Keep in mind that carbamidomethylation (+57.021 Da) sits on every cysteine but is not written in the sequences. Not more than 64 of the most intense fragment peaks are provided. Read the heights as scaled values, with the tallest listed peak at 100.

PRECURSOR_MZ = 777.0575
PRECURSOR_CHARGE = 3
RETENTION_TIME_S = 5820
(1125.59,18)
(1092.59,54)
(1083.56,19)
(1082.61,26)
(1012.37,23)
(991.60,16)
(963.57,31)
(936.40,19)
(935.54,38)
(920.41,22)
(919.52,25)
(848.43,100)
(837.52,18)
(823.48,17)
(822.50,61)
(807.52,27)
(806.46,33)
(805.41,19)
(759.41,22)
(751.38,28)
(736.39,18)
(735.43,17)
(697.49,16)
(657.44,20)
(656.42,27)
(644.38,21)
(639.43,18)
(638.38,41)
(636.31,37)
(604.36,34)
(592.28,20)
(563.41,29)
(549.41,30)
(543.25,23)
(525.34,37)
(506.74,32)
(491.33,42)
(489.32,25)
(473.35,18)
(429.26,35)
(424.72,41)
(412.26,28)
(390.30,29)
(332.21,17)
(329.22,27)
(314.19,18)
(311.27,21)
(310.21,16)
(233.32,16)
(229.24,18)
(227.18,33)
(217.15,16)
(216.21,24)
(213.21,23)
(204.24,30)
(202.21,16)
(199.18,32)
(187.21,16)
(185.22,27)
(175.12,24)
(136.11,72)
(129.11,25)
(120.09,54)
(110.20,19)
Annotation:
204.24	y2 +GK
390.30	y4 +GE
491.33	y5 +T
604.36	y6 +I
822.50	y7 +W(+31.99)
935.54	y8 +I
1082.61	y9 +F
837.52	y14++
329.22	b3 +LSQ
656.42	b6 +LTI
187.21	y2-NH3
473.35	y5-H2O
805.41	y7-NH3
311.27	b3-H2O
525.34	b5-H2O
735.43	b7-H2O
543.25	b5 or b10++
120.09	imm. F
136.11	imm. Y
823.48	y7 iso1
936.40	y8 iso1
1083.56	y9 iso1
Interpretation: LSQLTIPESDYFIW(+31.99)ITGEGK [0.85]
Monoisotopic mass: 2328.1525 Da | Explained intensity: 37% | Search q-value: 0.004 | Observed mass: 2328.151 Da

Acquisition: Proteolytic enzyme: trypsin. The spectra were recorded on Orbitrap Fusion Lumos. Fragments were measured at unit resolution, so match them within 0.5 m/z.